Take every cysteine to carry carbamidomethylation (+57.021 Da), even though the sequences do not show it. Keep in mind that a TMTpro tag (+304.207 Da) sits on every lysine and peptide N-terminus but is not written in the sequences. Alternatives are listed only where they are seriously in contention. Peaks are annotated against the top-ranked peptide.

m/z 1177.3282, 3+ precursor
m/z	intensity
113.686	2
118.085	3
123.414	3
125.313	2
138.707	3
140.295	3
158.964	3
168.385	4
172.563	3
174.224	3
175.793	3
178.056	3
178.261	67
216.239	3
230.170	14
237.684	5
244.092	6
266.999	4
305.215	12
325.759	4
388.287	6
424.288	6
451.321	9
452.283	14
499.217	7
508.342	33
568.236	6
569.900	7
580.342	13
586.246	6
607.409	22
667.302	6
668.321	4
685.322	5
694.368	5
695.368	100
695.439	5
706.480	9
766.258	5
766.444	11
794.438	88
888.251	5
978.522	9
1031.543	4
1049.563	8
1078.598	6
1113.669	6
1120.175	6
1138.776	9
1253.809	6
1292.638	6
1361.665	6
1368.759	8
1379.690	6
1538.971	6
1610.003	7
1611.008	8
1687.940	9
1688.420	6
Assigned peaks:
- 451.321: y1
- 508.342: y2
- 607.409: y3
- 706.480: y4
- 1138.776: y5
- 569.900: y5++
- 1253.809: y6
- 1538.971: y9
- 1610.003: y10
- 452.283: b1
- 580.342: b2
- 695.368: b3
- 794.438: b4
- 978.522: b6
- 1049.563: b7
- 1292.638: b10
- 1379.690: b11
- 1031.543: b7-H2O
- 1361.665: b11-H2O
- 424.288: a1
- 766.444: a4
- 244.092: internal QD
- 499.217: internal PSAGGE
- 305.215: tag ion
- 1611.008: y10 iso1
Proposed peptide: FQDVPSAGGESVAGGGTVATALDKVVGK - secure
Mods: only the fixed ones; Chemical formula: C137[13C]21H260N34[15N]6O49; Theoretical neutral mass: 3528.9609 Da; Matched intensity: 64%; Backbone bonds with an ion: 16 of 27; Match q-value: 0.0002; Protein match: Calpastatin (Cast, P51125); Precursor neutral mass: 3528.963 Da; Residues the ladder does not order: P5-S6, G8-E10, V12-V18, T20-L22

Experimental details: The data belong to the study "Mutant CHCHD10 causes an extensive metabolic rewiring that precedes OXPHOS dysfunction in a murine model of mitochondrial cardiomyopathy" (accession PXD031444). Organism(s): Mus musculus. Proteins were subjected to digestion with trypsin. MS/MS on Orbitrap Fusion Lumos, fragmentation by HCD.